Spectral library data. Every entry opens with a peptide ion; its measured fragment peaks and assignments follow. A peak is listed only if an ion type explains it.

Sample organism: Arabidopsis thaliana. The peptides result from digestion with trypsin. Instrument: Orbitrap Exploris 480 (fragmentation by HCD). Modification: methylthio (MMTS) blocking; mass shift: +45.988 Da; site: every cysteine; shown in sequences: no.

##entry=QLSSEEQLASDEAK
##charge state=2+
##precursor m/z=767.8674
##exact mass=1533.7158
m/z       Int.      ion
=============================
129.103   12        y1-H2O
130.087   6         y1-NH3
147.077   7         int(SS-CO)
147.113   16        y1
157.061   4         int(SS-H2O)
175.072   2         int(SS)
199.072   18        int(SE-H2O)
201.124   4         y2-NH3
203.067   3         int(SD)
214.156   85        a2
217.083   10        int(SE)
218.151   27        y2
224.140   18        b2-H2O
225.124   15        b2-NH3
240.099   4         int(EQ-H2O)
242.151   33        b2
258.109   4         int(EQ)
259.093   6         int(EE)
286.104   6         int(SSE-H2O)
304.115   4         int(SSE)
311.172   10        b3-H2O
312.156   13        b3-NH3
328.115   3         int(SEE-H2O)
329.183   21        b3
332.109   3         int(SDE)
346.126   5         int(SEE)
347.194   14        y3
353.182   7         int(EQL-H2O)
369.140   5         int(EEQ-H2O)
371.192   5         int(EQL)
387.151   4         int(EEQ)
398.205   3         b4-H2O
399.188   4         b4-NH3
403.147   5         int(ASDE)
433.155   6         int(SSEE)
462.220   13        y4
474.184   7         int(SEEQ)
500.236   2         int(EEQL)
527.247   7         b5-H2O
528.231   7         b5-NH3
531.242   3         y5-H2O
549.253   54        y5
602.280   3         y6-H2O
620.290   70        y6
656.291   10        b6-H2O
657.276   7         b6-NH3
674.300   9         b6
733.375   46        y7
758.862   84        precursor-H2O++
784.349   8         b7-H2O
785.340   4         b7-NH3
802.361   2         b7
843.425   7         y8-H2O
844.409   20        y8-NH3
861.433   30        y8
897.435   8         b8-H2O
898.424   6         b8-NH3
968.468   6         b9-H2O
972.466   6         y9-H2O
990.477   45        y9
1101.510  7         y10-H2O
1119.519  22        y10
1170.533  9         b11-H2O
1188.543  4         b11
1206.552  34        y11
1275.572  8         y12-H2O
1293.584  100       y12
1299.578  8         b12-H2O
1370.600  5         b13-H2O
1406.660  8         y13
$$$$
How sure: 99%

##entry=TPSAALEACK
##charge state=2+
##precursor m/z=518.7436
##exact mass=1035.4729
m/z       Int.      ion
=============================
129.103   27        y1-H2O
130.087   9         y1-NH3
131.082   10        int(SA-CO)
143.082   4         int(AA)
147.113   31        y1
157.098   16        int(PS-CO)
159.077   4         int(SA)
167.082   3         int(PS-H2O)
171.113   56        a2
185.093   19        int(PS)
199.108   36        b2
212.104   3         int(SAA-H2O)
230.115   9         int(SAA)
238.120   6         int(PSA-H2O)
256.130   4         int(PSA)
268.130   9         b3-H2O
286.141   12        b3
296.110   21        y2
314.172   7         int(ALE)
327.168   9         int(PSAA)
367.148   27        y3
385.209   5         int(AALE)
440.252   3         int(PSAAL)
468.221   79        y9++
478.177   5         y4-H2O
496.192   17        y4
509.741   6         precursor-H2O++
541.299   3         b6
609.276   19        y5
670.339   4         b7
680.312   37        y6
751.350   43        y7
820.373   8         y8-H2O
838.382   100       y8
935.435   15        y9
$$$$
How sure: 99%